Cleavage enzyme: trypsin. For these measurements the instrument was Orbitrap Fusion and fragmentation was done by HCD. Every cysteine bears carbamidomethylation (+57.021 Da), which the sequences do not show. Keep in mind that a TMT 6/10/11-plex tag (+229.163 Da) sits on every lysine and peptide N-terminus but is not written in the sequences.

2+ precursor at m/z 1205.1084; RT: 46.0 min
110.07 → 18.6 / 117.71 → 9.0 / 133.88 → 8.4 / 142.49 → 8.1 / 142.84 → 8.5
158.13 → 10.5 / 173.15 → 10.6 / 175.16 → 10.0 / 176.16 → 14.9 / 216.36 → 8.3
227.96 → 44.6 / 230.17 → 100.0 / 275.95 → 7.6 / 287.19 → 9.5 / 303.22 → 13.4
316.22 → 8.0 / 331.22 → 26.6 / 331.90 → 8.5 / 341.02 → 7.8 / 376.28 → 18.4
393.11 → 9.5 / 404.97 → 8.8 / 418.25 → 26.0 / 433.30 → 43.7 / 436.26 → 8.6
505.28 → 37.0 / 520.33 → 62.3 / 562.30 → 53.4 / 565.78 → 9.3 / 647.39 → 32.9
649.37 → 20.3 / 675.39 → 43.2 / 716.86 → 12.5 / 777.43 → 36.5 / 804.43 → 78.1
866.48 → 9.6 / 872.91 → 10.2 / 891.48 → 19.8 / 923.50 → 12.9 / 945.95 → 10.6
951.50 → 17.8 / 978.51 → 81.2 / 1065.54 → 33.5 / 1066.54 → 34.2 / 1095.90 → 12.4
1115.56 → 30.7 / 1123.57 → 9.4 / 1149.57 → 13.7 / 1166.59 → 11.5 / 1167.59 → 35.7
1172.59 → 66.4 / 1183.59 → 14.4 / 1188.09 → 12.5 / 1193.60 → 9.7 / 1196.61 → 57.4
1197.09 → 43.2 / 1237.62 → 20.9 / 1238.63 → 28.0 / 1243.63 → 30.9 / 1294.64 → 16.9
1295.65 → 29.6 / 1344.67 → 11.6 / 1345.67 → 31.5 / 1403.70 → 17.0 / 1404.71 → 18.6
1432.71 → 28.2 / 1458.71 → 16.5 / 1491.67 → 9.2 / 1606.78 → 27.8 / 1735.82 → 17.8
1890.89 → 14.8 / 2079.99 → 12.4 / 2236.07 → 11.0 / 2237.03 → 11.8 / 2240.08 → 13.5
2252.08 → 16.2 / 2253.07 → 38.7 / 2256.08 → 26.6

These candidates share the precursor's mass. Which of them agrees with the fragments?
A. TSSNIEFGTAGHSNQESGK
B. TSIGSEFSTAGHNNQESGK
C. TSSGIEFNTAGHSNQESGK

The answer is C, TSSGIEFNTAGHSNQESGK.

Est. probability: 99%
Matched peaks: cleaved tag (230.17); y7 (978.51); b6 (804.43); y9 (1172.59); y3 (520.33); b4 (562.30); y2 (433.30); b5 (675.39); b3 (505.28); y5 (777.43); b8 13C (1066.54); b8 (1065.54); a5 (647.39); y10 (1243.63); y8 (1115.56); b10 13C (1238.63); b1 (331.22); b2 (418.25); b10 (1237.62); y4 (649.37); y6 (891.48); immonium H (110.07); y1 (376.28); b7 (951.50); b11 (1294.64); y12 (1458.71); b9-NH3 (1149.57); a1 (303.22); a7 (923.50); y11 (1344.67); b9 (1166.59)